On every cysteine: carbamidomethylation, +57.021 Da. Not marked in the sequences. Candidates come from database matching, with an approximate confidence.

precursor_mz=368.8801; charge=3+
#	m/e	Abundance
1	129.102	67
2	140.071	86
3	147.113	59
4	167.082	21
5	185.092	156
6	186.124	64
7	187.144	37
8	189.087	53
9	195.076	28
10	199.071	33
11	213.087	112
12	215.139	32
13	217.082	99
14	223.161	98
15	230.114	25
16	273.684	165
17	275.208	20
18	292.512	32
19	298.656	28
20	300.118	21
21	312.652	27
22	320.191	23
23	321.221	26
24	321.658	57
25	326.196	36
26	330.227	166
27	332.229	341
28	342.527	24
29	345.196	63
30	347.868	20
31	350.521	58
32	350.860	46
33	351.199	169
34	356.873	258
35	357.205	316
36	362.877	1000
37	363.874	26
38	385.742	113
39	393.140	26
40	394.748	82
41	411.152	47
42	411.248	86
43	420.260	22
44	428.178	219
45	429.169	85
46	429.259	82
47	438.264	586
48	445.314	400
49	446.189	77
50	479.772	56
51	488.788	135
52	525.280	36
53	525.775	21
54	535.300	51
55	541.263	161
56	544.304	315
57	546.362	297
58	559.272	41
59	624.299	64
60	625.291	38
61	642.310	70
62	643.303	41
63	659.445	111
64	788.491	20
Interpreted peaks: 129.10 (y1-H2O), 147.11 (y1), 186.12 (int. GK), 187.14 (int. LT-CO), 189.09 (int. TS), 199.07 (int. SE-H2O), 213.09 (b2-NH3), 215.14 (int. LT), 217.08 (int. SE), 223.16 (y4^2), 230.11 (b2), 273.68 (y5^2), 275.21 (y2), 292.51 (y8^3), 300.12 (b3-NH3), 321.22 (y6-H2O^2), 326.20 (y9^3), 330.23 (y6^2), 332.23 (y3), 362.88 (precursor-H2O^3), 385.74 (y7-H2O^2), 394.75 (y7^2), 428.18 (b4-H2O), 429.26 (y8-H2O^2), 438.26 (y8^2), 445.31 (y4), 446.19 (b4), 488.79 (y9^2), 541.26 (b5-H2O), 546.36 (y5), 559.27 (b5), 642.31 (b6-H2O), 659.45 (y6), 788.49 (y7)
Best candidate: QTSELTLGKK
ID confidence: confident
Alternative assignments: none
Mods: none | Formula: C47H85N13O17 | Mass error: -0.2 ppm | Share of listed intensity explained: 68% | Bonds covered: 9 of 9 | Observed mass: 1103.618 Da | Order not shown by the fragments: none

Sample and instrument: Sample details: run type: standard. Fragmentation method: HCD. These are synthetic peptides, not a digest.